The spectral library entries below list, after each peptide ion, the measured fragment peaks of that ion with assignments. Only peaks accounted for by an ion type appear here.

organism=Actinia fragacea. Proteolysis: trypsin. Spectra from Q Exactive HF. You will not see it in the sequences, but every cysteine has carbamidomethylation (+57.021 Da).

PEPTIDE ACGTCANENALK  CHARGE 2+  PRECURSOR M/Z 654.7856
- (129.102 45) <y1-H2O>
- (133.042 19) <Imm-C(cam)>
- (147.112 31) <y1>
- (204.079 37) <a2>
- (232.074 61) <b2>
- (260.196 15) <y2>
- (319.106 14) <int. CGT>
- (445.275 15) <y4>
- (574.315 11) <y5>
- (688.357 26) <y6>
- (759.395 41) <y7>
- (919.426 52) <y8>
- (1020.476 21) <y9>
- (1059.479 12) <y10-H2O>
- (1077.495 100) <y10>
Match probability: 0.99

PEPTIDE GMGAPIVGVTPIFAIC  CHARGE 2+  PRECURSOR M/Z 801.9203
- (120.081 54) <Imm-F>
- (133.042 15) <Imm-C(cam)>
- (179.048 100) <y1>
- (183.148 25) <int. PI-CO>
- (211.143 26) <int. PI>
- (219.112 7) <int. FA>
- (246.090 11) <b3>
- (289.131 7) <a4>
- (292.132 43) <y2>
- (310.211 13) <int. PIV>
- (317.127 9) <b4>
- (367.233 6) <int. PIVG>
- (429.246 14) <int. PIFA>
- (466.300 6) <int. PIVGV>
- (527.262 13) <b6>
- (567.347 9) <int. PIVGVT>
- (598.333 8) <a7>
- (626.333 7) <b7>
- (720.375 10) <y6>
- (782.414 8) <b9>
- (883.465 14) <b10>
- (1093.596 24) <b12>
Match probability: 0.99

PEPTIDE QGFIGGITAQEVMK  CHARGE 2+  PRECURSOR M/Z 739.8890
- (101.071 18) <a1>
- (120.080 57) <Imm-F>
- (129.102 31) <y1-H2O>
- (130.086 8) <y1-NH3>
- (143.117 15) <int. IG-CO>
- (147.112 18) <y1>
- (168.076 11) <b2-H2O>
- (171.112 9) <int. IG>
- (186.086 32) <b2>
- (228.134 11) <int. IGG>
- (278.151 18) <y2>
- (315.143 9) <b3-H2O>
- (316.128 24) <b3-NH3>
- (333.154 74) <b3>
- (377.219 10) <y3>
- (486.230 9) <b5-NH3>
- (506.262 10) <y4>
- (543.254 8) <b6-NH3>
- (634.319 9) <y5>
- (705.358 11) <y6>
- (730.876 24) <prec-H2O(2+)>
- (806.401 36) <y7>
- (919.479 9) <y8>
- (976.506 23) <y9>
- (1033.531 100) <y10>
- (1084.536 11) <b11-H2O>
- (1146.614 33) <y11>
Match probability: 0.99

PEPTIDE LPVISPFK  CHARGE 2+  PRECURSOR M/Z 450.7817
- (120.081 100) <Imm-F>
- (129.102 54) <y1-H2O>
- (130.086 23) <y1-NH3>
- (147.112 37) <y1>
- (183.148 14) <a2>
- (391.232 34) <y3>
- (394.238 43) <y7(2+)>
- (478.265 19) <y4>
- (591.347 34) <y5>
- (690.416 34) <y6>
- (787.467 23) <y7>
Match probability: 0.99